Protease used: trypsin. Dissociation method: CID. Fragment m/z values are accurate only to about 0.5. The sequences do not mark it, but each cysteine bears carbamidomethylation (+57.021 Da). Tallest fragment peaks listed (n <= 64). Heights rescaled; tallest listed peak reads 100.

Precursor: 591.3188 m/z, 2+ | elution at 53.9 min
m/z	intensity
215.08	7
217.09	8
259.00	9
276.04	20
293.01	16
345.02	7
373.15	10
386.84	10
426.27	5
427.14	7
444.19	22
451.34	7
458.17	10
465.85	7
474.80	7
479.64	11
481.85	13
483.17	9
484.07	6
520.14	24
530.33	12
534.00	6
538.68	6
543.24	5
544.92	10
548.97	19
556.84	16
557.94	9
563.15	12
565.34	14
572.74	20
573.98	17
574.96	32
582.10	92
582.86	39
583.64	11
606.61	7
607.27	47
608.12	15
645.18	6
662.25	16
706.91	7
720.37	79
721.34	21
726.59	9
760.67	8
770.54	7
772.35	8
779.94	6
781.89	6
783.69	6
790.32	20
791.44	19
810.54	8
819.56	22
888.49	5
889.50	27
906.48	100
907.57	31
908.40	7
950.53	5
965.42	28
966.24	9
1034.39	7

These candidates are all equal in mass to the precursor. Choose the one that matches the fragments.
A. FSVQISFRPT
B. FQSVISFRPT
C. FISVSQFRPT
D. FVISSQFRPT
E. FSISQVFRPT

B, that is, FQSVISFRPT. Matched b and y ion counts: 10 for A, 13 for B, 8 for C, 8 for D and 8 for E.

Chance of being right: 0.99
Peak identities: [(217.09, "y2"), (259.00, "b2-NH3"), (276.04, "b2"), (345.02, "b3-H2O"), (373.15, "y3"), (444.19, "b4-H2O"), (483.17, "b8++"), (520.14, "y4"), (582.10, "p-H2O++"), (607.27, "y5"), (608.12, "y5 isotope"), (645.18, "b6-NH3"), (662.25, "b6"), (720.37, "y6"), (721.34, "y6 isotope"), (888.49, "y8-H2O"), (906.48, "y8"), (907.57, "y8 isotope"), (965.42, "b8"), (966.24, "b8 isotope"), (1034.39, "y9")]